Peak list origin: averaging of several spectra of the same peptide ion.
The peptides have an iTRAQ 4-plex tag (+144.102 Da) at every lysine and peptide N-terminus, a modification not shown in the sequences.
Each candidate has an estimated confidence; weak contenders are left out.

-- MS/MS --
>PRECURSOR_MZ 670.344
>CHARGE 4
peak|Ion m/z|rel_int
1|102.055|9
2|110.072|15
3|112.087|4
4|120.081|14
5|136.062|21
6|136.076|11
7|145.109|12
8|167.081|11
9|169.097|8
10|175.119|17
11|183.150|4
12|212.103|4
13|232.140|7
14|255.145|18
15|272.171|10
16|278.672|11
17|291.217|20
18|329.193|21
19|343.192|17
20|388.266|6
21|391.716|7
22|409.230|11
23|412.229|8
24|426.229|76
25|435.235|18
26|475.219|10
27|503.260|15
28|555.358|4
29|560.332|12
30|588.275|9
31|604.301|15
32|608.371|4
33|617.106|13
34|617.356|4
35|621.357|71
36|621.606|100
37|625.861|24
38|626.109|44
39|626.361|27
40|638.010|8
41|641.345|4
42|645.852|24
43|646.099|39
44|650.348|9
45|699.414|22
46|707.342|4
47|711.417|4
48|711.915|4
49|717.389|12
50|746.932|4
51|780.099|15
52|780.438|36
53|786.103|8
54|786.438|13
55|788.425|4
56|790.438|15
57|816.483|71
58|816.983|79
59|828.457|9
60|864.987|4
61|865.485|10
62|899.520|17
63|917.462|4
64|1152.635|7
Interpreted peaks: immonium E 102.055; immonium R-NH3 112.087; cleaved tag 145.109; y(1) 175.119; b(1) 232.140; y(2)-NH3 255.145; y(2) 272.171; b(4)-H3PO4++ 278.672; b(5)-H3PO4++ 343.192; b(6)-H3PO4++ 391.716; b(7)-H3PO4++ 475.219; y(5) 555.358; internal-PS(+79.97)PIL 588.275; precursor-H3PO4++++ 645.852; precursor-H3PO4++++ M+1 646.099; y(7) 699.414; y(13)++ 711.417; y(13)++ M+1 711.915; y(15)++ 816.483; y(15)++ M+1 816.983; y(8) 828.457; y(17)-H3PO4++ 899.520; y(11) 1152.635
ID: SVS(+79.97)REPS(+79.97)PILRPNLEGSGLLPR (confidence 0.75); or S(+79.97)VSREPS(+79.97)PILRPNLEGSGLLPR (confidence 0.25)
From protein: E3 ubiquitin-protein ligase TRIM56 (Trim56, Q80VI1)

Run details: The biological material was derived from Mus musculus. The method of fragmentation was HCD.